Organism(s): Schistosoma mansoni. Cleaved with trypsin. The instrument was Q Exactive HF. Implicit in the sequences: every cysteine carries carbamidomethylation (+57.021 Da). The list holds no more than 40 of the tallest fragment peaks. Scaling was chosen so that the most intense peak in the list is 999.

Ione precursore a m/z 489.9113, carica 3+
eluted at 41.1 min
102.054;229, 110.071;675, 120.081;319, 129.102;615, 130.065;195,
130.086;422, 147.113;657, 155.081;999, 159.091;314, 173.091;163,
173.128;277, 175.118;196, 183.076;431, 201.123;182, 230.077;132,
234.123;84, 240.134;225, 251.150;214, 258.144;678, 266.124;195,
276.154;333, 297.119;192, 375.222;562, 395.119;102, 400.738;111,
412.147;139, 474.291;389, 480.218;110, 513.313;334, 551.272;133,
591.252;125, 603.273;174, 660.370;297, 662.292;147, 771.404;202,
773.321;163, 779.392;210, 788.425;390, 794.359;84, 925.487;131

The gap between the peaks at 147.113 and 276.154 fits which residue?
Peak-to-peak difference 129.041; matches glutamate (E), residue mass 129.043.

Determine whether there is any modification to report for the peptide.
None to report.

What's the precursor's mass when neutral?
The expression (m/z − 1.00728) × 3 evaluates to 1466.712 Da.

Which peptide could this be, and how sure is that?
EANDLHQWVVEK
How sure: firm
Alternative assignments: none found

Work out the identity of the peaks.
* 147.11 = y1
* 276.15 = y2
* 375.22 = y3
* 474.29 = y4
* 660.37 = y5
* 788.43 = y6
* 925.49 = y7
* 129.10 = y1-H2O
* 130.09 = y1-NH3
* 258.14 = y2-H2O
* 771.40 = y6-NH3
* 183.08 = b2-H2O
* 297.12 = b3-H2O
* 412.15 = b4-H2O
* 662.29 = b6-H2O
* 102.05 = a1
* 173.09 = a2
* 230.08 = int(ND)
* 251.15 = int(LH)
* 266.12 = int(HQ)
* 480.22 = int(NDLH)
* 551.27 = int(HQWV)
* 110.07 = imm H
* 159.09 = imm W

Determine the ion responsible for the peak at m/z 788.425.
The peak at m/z 788.425 comes from y6, that is, the last 6 residues (QWVVEK), charge 1+.

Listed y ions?
y1, y2, y3, y4, y5, y6 and y7.

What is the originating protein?
Spectrin alpha chain (A0A5K4F8H0), residues 1080 to 1091.

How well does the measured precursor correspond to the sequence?
Using the theoretical m/z of 489.9124, one obtains an error of -2.3 ppm.